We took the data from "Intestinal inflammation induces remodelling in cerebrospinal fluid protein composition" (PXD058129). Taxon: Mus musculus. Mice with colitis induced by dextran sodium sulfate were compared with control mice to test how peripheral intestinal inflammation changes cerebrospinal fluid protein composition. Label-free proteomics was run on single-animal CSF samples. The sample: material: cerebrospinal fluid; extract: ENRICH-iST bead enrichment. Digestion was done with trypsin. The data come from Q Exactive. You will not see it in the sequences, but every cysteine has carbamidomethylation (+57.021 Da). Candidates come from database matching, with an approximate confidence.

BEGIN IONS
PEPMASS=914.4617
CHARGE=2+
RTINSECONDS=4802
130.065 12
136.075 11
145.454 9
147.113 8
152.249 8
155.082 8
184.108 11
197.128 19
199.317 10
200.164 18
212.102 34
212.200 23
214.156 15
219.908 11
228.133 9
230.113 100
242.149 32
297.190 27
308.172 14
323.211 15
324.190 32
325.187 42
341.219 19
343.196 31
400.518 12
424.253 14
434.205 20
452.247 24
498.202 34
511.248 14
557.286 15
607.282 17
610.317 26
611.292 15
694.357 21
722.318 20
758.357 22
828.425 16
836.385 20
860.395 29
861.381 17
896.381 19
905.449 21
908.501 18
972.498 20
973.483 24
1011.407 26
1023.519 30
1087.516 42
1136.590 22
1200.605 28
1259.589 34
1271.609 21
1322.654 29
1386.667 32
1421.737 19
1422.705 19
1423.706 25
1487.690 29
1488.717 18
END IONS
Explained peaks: y1+ +K (147.113), y4+ +M[+15.9949]GM[+15.9949] (498.202), y5+ +I (611.292), y6+ +F (758.357), y8+ +TL (972.498), y9+ +D (1087.516), y10+ +L (1200.605), y12+ +DA (1386.667), b3+ +GAT (230.113), b4+ +I (343.196), b6+ +VD (557.286), y4-CH4SO+ (434.205), y6-CH4SO+ (694.357), y9-CH4SO+ (1023.519), y13-CH4SO+ (1421.737), b3-H2O+ (212.102), b4-H2O+ (325.187), b5-H2O+ (424.253), b7-H2O+ (610.317), prec-H2O++ (905.449)
Proposed peptide: GATIVDALDTLFIM[+15.9949]GM[+15.9949]K (confidence 0.99)
Mods: oxidation on M14 and oxidation on M16 | Calculated mass: 1826.9158 Da | Mass error: -3.8 ppm | Share of listed intensity explained: 43% | Residues whose order the peaks leave open: G1-T3, T10-L11, M14-M16